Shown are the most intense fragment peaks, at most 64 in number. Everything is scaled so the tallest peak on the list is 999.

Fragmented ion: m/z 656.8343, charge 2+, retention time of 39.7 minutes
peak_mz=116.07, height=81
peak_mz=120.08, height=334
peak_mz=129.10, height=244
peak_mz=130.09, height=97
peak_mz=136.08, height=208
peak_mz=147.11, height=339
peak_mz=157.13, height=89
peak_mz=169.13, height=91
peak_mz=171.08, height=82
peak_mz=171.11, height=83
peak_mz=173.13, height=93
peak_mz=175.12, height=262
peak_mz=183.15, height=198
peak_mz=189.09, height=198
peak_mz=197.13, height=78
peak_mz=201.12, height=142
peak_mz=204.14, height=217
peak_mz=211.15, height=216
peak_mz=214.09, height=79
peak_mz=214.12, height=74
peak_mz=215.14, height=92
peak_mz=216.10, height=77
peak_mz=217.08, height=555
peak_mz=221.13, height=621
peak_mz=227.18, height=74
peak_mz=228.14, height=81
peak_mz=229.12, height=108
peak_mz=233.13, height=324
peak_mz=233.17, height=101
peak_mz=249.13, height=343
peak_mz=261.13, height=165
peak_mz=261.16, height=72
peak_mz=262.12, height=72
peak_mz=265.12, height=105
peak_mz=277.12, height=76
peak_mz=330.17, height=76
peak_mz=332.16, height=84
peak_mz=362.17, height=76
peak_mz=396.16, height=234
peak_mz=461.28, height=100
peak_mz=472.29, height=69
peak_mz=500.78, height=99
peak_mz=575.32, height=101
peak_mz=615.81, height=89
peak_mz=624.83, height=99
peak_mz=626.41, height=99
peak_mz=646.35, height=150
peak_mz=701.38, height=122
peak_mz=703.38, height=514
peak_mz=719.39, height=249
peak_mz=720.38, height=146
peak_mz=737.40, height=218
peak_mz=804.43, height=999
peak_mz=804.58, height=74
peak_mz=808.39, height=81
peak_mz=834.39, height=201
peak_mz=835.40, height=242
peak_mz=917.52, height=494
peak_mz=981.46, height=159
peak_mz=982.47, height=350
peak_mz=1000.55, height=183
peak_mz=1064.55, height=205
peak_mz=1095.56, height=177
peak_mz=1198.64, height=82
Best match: TFM(+15.99)ITGANSGIGK
Probability: 99%
Chemical formula: C56H93N15O19S
Backbone bonds with an ion: 9 of 12
Order not fixed by the main ion series: T1-F2, S9-I11
Annotated peaks:
peak_mz=116.07, height=81, ann=?
peak_mz=120.08, height=334, ann=immonium F
peak_mz=129.10, height=244, ann=y1-18
peak_mz=130.09, height=97, ann=y1-17
peak_mz=136.08, height=208, ann=?
peak_mz=147.11, height=339, ann=y1
peak_mz=157.13, height=89, ann=?
peak_mz=169.13, height=91, ann=?
peak_mz=171.08, height=82, ann=?
peak_mz=171.11, height=83, ann=internal GI
peak_mz=173.13, height=93, ann=?
peak_mz=175.12, height=262, ann=?
peak_mz=183.15, height=198, ann=?
peak_mz=189.09, height=198, ann=?
peak_mz=197.13, height=78, ann=internal IT-18
peak_mz=201.12, height=142, ann=?
peak_mz=204.14, height=217, ann=y2
peak_mz=211.15, height=216, ann=?
peak_mz=214.09, height=79, ann=?
peak_mz=214.12, height=74, ann=?
peak_mz=215.14, height=92, ann=internal IT
peak_mz=216.10, height=77, ann=?
peak_mz=217.08, height=555, ann=?
peak_mz=221.13, height=621, ann=a2
peak_mz=227.18, height=74, ann=?
peak_mz=228.14, height=81, ann=internal GIG
peak_mz=229.12, height=108, ann=?
peak_mz=233.13, height=324, ann=internal M(+15.99)I-28
peak_mz=233.17, height=101, ann=?
peak_mz=249.13, height=343, ann=b2
peak_mz=261.13, height=165, ann=internal M(+15.99)I
peak_mz=261.16, height=72, ann=?
peak_mz=262.12, height=72, ann=?
peak_mz=265.12, height=105, ann=?
peak_mz=277.12, height=76, ann=?
peak_mz=330.17, height=76, ann=?
peak_mz=332.16, height=84, ann=b3-64
peak_mz=362.17, height=76, ann=internal M(+15.99)IT
peak_mz=396.16, height=234, ann=b3
peak_mz=461.28, height=100, ann=y5
peak_mz=472.29, height=69, ann=?
peak_mz=500.78, height=99, ann=?
peak_mz=575.32, height=101, ann=y6
peak_mz=615.81, height=89, ann=?
peak_mz=624.83, height=99, ann=?
peak_mz=626.41, height=99, ann=?
peak_mz=646.35, height=150, ann=y7
peak_mz=701.38, height=122, ann=?
peak_mz=703.38, height=514, ann=y8
peak_mz=719.39, height=249, ann=?
peak_mz=720.38, height=146, ann=?
peak_mz=737.40, height=218, ann=?
peak_mz=804.43, height=999, ann=y9
peak_mz=804.58, height=74, ann=?
peak_mz=808.39, height=81, ann=?
peak_mz=834.39, height=201, ann=b8-18
peak_mz=835.40, height=242, ann=?
peak_mz=917.52, height=494, ann=y10
peak_mz=981.46, height=159, ann=?
peak_mz=982.47, height=350, ann=?
peak_mz=1000.55, height=183, ann=y11-64
peak_mz=1064.55, height=205, ann=y11
peak_mz=1095.56, height=177, ann=?
peak_mz=1198.64, height=82, ann=?

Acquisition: Protease for the digest: trypsin. Which instrument? Orbitrap Fusion Lumos.